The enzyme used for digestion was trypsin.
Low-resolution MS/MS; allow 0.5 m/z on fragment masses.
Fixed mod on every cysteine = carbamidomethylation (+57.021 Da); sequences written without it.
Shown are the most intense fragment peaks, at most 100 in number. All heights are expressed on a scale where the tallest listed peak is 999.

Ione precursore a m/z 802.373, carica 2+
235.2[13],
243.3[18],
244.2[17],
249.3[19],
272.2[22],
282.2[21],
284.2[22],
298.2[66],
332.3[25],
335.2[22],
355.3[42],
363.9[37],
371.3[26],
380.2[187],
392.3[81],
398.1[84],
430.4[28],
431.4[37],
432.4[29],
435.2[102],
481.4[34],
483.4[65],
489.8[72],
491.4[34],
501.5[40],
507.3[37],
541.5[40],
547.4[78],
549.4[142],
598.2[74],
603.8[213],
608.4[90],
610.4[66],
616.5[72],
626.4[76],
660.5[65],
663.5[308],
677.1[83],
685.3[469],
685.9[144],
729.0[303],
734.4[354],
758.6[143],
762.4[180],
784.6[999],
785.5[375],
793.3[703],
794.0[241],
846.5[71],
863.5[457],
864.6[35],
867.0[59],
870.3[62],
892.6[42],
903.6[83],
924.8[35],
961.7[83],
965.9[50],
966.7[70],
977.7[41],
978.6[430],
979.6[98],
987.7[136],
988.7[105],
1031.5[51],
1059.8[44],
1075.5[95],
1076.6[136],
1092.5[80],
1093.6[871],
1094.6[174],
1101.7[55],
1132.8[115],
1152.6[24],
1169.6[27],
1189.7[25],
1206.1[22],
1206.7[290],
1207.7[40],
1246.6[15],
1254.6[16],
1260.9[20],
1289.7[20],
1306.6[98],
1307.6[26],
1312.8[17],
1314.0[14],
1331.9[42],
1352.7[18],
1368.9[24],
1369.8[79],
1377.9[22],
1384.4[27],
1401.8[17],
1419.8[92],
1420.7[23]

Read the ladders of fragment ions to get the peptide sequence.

Neutral precursor mass: 1602.731 Da, from m/z 802.373 at charge 2+.

With water plus a proton (19.018) as the starting point, the y ladder from the C-terminus reads:
y(n) 298.2: +279.2 = a gap, left open
y(n) 435.2: +137.0 = H
y(n) 549.4: +114.2 = N
y(n) 663.5: +114.1 = N
y(n) 734.4: +70.9 = A
y(n) 863.5: +129.1 = E
y(n) 978.6: +115.1 = D
y(n) 1093.6: +115.0 = D
y(n) 1206.7: +113.1 = L/I
y(n) 1369.8: +163.1 = Y
Remaining mass between the last y ion and MH+: 233.9 = a mass that would fit A + Y, or F + S, or H + P, or M(+15.99) + S

Starting from a proton (1.007), the b series reads from the N-terminus:
b2 235.2: +234.2 = a mass that would fit A + Y, or F + S, or H + P, or M(+15.99) + S
b3 398.1: +162.9 = Y
b5 626.4: +228.3 = a mass that would fit D + L/I, or E + V, or M + P, or N + N
b7 870.3: +243.9 = a mass that would fit D + E, or F + P, or L/I + M, or M(+15.99) + P
b(n) 1169.6: +299.3 = a mass that would fit L/I + W
b(n) 1306.6: +137.0 = H
b(n) 1419.8: +113.2 = L/I
From the last b ion to the whole peptide (MH+ - H2O): 165.9 = a gap, left open

The steps fix [234.2]YLDDEANNHL[165.9], where a mass stands for residues that they leave open. L = Leu or Ile.

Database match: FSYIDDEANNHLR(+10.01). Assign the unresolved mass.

- FS: calculated 234.100, observed 234.2
- R(+10.01): calculated 166.109, observed 165.9
Peptide mass: 1602.730 Da (calculated).

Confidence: 99%
Peak labels: {"b2": 235.2, "y2": 298.2, "b3-H2O": 380.2, "b3": 398.1, "y3": 435.2, "a4": 483.4, "y9^2+": 547.4, "y4": 549.4, "y10^2+": 603.8, "b5-H2O": 608.4, "b5": 626.4, "y5": 663.5, "y11^2+": 685.3, "y12^2+": 729.0, "y6": 734.4, "prec-H2O^2+": 793.3, "y7-NH3": 846.5, "y7": 863.5, "y7 M+1": 864.6, "b7": 870.3, "y8": 978.6, "y8 M+1": 979.6, "y9-H2O": 1075.5, "y9-NH3": 1076.6, "y9": 1093.6, "y9 M+1": 1094.6, "b10": 1169.6, "y10-NH3": 1189.7, "y10": 1206.7, "y10 M+1": 1207.7, "b11": 1306.6, "b11 M+1": 1307.6, "y11-NH3": 1352.7, "y11": 1369.8, "b12-H2O": 1401.8, "b12": 1419.8, "b12 M+1": 1420.7}